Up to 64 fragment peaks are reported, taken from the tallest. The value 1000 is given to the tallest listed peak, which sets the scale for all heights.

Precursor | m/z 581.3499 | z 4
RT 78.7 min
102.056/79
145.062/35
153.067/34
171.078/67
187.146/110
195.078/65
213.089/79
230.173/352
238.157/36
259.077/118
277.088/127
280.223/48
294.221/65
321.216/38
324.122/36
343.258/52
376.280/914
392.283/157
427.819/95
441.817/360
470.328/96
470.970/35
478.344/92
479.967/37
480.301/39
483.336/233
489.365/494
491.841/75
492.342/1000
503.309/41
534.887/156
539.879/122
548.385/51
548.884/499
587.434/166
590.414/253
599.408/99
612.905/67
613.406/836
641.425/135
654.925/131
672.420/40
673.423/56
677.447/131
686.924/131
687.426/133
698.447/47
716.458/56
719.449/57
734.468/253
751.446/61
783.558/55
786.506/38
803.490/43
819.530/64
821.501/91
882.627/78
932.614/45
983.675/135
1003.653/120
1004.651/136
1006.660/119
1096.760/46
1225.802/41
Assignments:
- 102.056: E immonium
- 145.062: internal SG
- 230.173: tag ion
- 259.077: internal EM(+15.99)-H2O
- 277.088: internal EM(+15.99)
- 294.221: b1^2
- 376.280: y1
- 392.283: b3^2
- 441.817: b4^2
- 483.336: b5-H2O^2
- 489.365: y2
- 492.342: b5^2
- 539.879: b6-H2O^2
- 548.884: b6^2
- 587.434: b1
- 590.414: y3
- 613.406: b7^2
- 677.447: y4
- 686.924: b8^2
- 687.426: b8^2 13C
- 716.458: y5-H2O
- 734.468: y5
- 751.446: b9^2
- 783.558: b3
- 803.490: y6-H2O
- 821.501: y6
- 882.627: b4
- 983.675: b5
- 1096.760: b6
- 1225.802: b7
Leading candidate: (+229.16)-K(+229.16)PVVTIEM(+15.99)ESGSTIK(+229.16)
Certainty: 0.99
Modified residues: a TMT 6/10/11-plex tag on the N-terminus, a TMT 6/10/11-plex tag on K1, oxidation on M8 and a TMT 6/10/11-plex tag on K15
Formula: C94[13C]12H183N20[15N]3O31S
Monoisotopic mass: 2321.3485 Da
Mass error: +9.5 ppm
Intensity explained: 74%
Source protein: Peptidyl-prolyl cis-trans isomerase (Dhaf_2997, B8FYU7)
Location: 10-24
Taxon: Desulfitobacterium hafniense

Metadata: Sample origin: Desulfitobacterium hafniense DCB-2. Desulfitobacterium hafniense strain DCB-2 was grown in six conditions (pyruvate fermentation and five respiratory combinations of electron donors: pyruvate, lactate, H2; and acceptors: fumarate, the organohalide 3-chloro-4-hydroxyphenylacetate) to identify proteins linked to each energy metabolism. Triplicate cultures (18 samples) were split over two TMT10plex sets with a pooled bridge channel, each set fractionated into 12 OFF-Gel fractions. The sample: strain: DCB-2; material: cells; extract: OFF-Gel peptide fraction; fraction: 07. The proteins were cleaved with trypsin. Acquired on Orbitrap Fusion Lumos with HCD.